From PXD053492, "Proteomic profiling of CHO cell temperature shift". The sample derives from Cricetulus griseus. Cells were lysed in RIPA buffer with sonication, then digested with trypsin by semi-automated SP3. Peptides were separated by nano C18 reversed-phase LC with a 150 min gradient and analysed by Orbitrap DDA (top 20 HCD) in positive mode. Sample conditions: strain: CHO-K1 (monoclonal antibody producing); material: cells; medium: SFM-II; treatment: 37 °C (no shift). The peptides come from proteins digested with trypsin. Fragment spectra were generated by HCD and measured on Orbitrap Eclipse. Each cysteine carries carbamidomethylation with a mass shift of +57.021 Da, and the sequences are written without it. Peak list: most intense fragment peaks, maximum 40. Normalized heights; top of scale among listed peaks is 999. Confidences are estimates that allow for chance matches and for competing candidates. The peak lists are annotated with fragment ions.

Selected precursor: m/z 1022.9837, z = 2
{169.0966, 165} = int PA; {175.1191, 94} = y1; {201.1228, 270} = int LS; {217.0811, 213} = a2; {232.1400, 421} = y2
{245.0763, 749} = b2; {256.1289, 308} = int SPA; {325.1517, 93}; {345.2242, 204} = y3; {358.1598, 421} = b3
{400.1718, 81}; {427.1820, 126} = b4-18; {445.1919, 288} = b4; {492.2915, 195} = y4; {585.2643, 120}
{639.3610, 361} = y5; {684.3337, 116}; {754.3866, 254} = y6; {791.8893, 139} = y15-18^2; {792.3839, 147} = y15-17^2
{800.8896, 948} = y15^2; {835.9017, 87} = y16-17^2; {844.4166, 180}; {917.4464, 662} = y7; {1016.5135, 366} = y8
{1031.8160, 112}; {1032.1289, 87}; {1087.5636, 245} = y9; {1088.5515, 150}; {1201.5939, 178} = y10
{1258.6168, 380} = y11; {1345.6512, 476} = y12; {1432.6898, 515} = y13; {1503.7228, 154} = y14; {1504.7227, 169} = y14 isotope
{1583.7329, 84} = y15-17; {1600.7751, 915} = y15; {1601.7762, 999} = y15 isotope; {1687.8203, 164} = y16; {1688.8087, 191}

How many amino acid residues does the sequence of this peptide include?
19 residues in total.

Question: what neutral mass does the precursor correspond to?
It is 2043.953 Da, since (m/z − 1.00728) × 2 gives that value.

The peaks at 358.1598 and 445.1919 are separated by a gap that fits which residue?
The residue mass of serine (S) is 87.0320, which matches the gap of 87.0321.

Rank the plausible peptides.
DELSPASSGNAVYDFFIGR [firm]

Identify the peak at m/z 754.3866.
The ion y6 gives the peak at m/z 754.3866; it corresponds to the last 6 residues (DFFIGR), charge 1+.